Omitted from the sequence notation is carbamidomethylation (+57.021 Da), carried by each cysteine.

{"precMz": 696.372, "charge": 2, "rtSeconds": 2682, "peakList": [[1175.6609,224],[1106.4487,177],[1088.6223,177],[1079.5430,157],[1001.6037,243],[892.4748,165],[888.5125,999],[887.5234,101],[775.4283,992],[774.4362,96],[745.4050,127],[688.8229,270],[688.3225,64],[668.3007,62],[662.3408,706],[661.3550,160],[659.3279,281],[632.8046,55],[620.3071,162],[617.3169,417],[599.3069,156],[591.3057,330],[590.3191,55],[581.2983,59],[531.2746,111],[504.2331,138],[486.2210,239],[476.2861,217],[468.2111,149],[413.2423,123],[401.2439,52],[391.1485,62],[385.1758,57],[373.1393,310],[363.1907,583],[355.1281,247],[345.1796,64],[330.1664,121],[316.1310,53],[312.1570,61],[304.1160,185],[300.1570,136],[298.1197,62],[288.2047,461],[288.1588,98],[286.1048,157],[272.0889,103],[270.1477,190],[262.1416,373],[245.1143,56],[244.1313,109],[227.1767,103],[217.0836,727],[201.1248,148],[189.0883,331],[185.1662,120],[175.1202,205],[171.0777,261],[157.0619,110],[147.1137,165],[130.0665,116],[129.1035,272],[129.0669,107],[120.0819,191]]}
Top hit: TDSSLLLADITDK (almost certain, 99%)
PTMs: none | Molecular formula: C59H102N14O24 | Theoretical neutral mass: 1390.7191 Da | Matched intensity: 66% | Bonds covered: 10 of 12 | Protein match: Guanine deaminase (GDA, Q9Y2T3) | Measured neutral mass: 1390.729 Da | Order not shown by the fragments: T1-D2, D9-I10
Peak identities: y1-H2O at 129.10, y1 at 147.11, a2 at 189.09, int(SL) at 201.12, b2 at 217.08, int(LL) at 227.18, y2-H2O at 244.13, y2-NH3 at 245.11, y2 at 262.14, int(SSL-H2O) at 270.15, b3-H2O at 286.10, int(SSL) at 288.16, int(LAD) at 300.16, b3 at 304.12, int(DIT-H2O) at 312.16, int(DIT) at 330.17, y3-H2O at 345.18, y3 at 363.19, b4-H2O at 373.14, b4 at 391.15, int(SSLL) at 401.24, int(LLAD) at 413.24, b5-H2O at 486.22, b5 at 504.23, y5 at 591.31, b6-H2O at 599.31, b6 at 617.32, y6 at 662.34, y7 at 775.43, y8 at 888.51, y9 at 1001.60, y10 at 1088.62, y11 at 1175.66

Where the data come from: Organism(s): Homo sapiens. Fragmentation mode: HCD.